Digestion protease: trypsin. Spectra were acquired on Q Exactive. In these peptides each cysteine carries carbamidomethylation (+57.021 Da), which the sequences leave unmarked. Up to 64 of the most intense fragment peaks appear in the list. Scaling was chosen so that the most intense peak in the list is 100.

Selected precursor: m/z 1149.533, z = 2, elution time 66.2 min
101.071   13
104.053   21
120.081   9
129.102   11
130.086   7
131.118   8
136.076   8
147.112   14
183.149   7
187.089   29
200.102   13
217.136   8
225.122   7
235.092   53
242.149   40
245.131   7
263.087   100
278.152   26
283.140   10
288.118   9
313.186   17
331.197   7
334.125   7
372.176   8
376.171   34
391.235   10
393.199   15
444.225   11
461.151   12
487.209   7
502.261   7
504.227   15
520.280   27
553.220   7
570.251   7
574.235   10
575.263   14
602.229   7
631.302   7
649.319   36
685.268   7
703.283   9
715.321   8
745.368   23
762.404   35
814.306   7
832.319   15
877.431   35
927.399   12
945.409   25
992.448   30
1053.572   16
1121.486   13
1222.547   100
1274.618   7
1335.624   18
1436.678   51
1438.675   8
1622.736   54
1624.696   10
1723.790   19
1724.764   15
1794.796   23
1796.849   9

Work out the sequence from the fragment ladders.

The precursor m/z of 1149.533 at charge 2+ translates to a neutral mass of 2297.051 Da.

Reading from the C-terminal end, the y series starts at water plus a proton (19.018):
y1 147.112: +128.094 = K
y2 278.152: +131.040 = M
y3 391.235: +113.083 = L/I
y4 520.280: +129.045 = E
y5 649.319: +129.039 = E
y6 762.404: +113.085 = L/I
y7 877.431: +115.027 = D
y8 992.448: +115.017 = D
y10 1222.547: +230.099 = a gap, perhaps E + T, or M + V
y11 1335.624: +113.077 = L/I
y12 1436.678: +101.054 = T
y14 1622.736: +186.058 = a gap, perhaps A + D, or E + G
y15 1723.790: +101.054 = T
Gap between the last y ion and the whole peptide (MH+): 574.27 = an unassigned stretch

Take a proton (1.007) as the start and read the b series from the N-terminus:
b2 263.087: +262.080 = a gap, perhaps D + F, or D + M(+15.99), or M + M
b3 376.171: +113.084 = L/I
b4 504.227: +128.056 = Q
b5 575.263: +71.036 = A

What the steps support is [gap 262.080]LQAT[gap 186.058]TL[gap 230.099]DDLEELMK; they leave the rest open. Any L could be I.

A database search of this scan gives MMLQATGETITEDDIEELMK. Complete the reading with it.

- MM: calculated 262.081, observed 262.080
- GE: calculated 186.064, observed 186.058
- TE: calculated 230.090, observed 230.099
The whole peptide comes to 2297.048 Da, against 2297.051 measured.

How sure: high
Assigned peaks: b2 (263.087); y10 (1222.547); y14 (1622.736); a2 (235.092); y12 (1436.678); internal-LQ (242.149); y5 (649.319); y7 (877.431); y6 (762.404); b3 (376.171); y8 (992.448); y4 (520.280); y2 (278.152); b9-H2O (945.409); y6-NH3 (745.368); immonium M (104.053); y15 (1723.790); y11 (1335.624); internal-LQA (313.186); b4 (504.227); b5 (575.263); y1 (147.112); internal-QA (200.102); immonium Q (101.071); internal-TEDD (461.151); y1-H2O (129.102); internal-MLQA (444.225); y3 (391.235); internal-TGE (288.118); b7-H2O (715.321); internal-IEE (372.176); internal-ML-CO (217.136); y4-H2O (502.261); y5-H2O (631.302); y1-NH3 (130.086); internal-ML (245.131)